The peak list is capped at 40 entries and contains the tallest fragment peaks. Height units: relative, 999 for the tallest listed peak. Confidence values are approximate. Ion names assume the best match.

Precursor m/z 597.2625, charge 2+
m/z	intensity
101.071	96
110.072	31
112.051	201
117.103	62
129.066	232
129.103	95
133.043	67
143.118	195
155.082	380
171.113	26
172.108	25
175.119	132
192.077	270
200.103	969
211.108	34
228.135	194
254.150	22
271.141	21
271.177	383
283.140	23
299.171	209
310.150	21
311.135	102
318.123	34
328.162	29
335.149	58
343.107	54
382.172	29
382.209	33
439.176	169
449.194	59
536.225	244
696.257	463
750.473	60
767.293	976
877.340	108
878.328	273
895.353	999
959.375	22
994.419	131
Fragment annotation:
y1 +R: 175.119
y2 +C[Carbamidomethyl]: 335.149
y3 +N: 449.194
y4 +S: 536.225
y5 +C[Carbamidomethyl]: 696.257
y6 +A: 767.293
y7 +Q: 895.353
y8 +V: 994.419
b2 +AG: 129.066
b3 +A: 200.103
b4 +V: 299.171
y2-NH3: 318.123
y7-H2O: 877.340
y7-NH3: 878.328
y7-H2O++: 439.176
a2: 101.071
a3: 172.108
a4: 271.177
int. AV-CO: 143.118
int. AV: 171.113
int. VQ: 228.135
C(cam) immonium: 133.043
Likeliest peptide: AGAVQAC[Carbamidomethyl]SNC[Carbamidomethyl]R (secure)
Modifications: carbamidomethylation on C7 and carbamidomethylation on C10
Theoretical neutral mass: 1192.5077 Da
Precursor error: +2.3 ppm
Matched intensity: 80%
Stretches of unproven order: A1-G2

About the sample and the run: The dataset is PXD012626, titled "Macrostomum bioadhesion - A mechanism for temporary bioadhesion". organism=Macrostomum lignano. Recorded for this sample: strain: DV1; material: tail tissue; extract: deglycosylated. Digestion was done with trypsin. MS instrument: Q Exactive | fragmentation: HCD.